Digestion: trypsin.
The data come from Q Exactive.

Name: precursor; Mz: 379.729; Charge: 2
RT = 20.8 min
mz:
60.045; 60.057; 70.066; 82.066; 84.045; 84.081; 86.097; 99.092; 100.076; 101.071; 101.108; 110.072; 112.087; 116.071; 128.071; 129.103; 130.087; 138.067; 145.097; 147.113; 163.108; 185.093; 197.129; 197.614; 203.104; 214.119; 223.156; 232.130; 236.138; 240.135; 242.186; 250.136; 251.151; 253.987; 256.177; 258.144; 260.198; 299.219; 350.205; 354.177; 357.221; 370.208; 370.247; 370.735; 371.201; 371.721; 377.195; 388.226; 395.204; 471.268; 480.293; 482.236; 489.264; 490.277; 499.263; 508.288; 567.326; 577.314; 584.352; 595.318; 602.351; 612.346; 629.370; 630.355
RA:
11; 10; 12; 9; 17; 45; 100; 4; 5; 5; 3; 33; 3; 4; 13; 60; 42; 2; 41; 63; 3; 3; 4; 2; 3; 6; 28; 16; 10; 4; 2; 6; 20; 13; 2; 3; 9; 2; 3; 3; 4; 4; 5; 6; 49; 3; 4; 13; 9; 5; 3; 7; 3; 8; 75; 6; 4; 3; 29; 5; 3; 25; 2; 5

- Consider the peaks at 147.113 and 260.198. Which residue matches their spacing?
  The step is 113.085; leucine or isoleucine (L/I) has residue mass 113.084 and matches it.

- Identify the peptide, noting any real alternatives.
  1) RVDAGIK, probability 98%

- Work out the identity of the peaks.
  imm K-NH3 84.081 | imm L/I 86.097 | imm K 101.108 | imm R-NH3 112.087 | y(1)-H2O 129.103 | y(1)-NH3 130.087 | y(1) 147.113 | y(2)-H2O 242.186 | b(5)^2 250.136 | b(2) 256.177 | y(2) 260.198 | b(3)-NH3 354.177 | y(4)-H2O 370.247 | b(3) 371.201 | a(5) 471.268 | b(5)-NH3 482.236 | b(5) 499.263 | a(6) 584.352 | b(6)-NH3 595.318 | y(6) 602.351 | b(6) 612.346

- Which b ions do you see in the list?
  b2, b3, b5 and b6.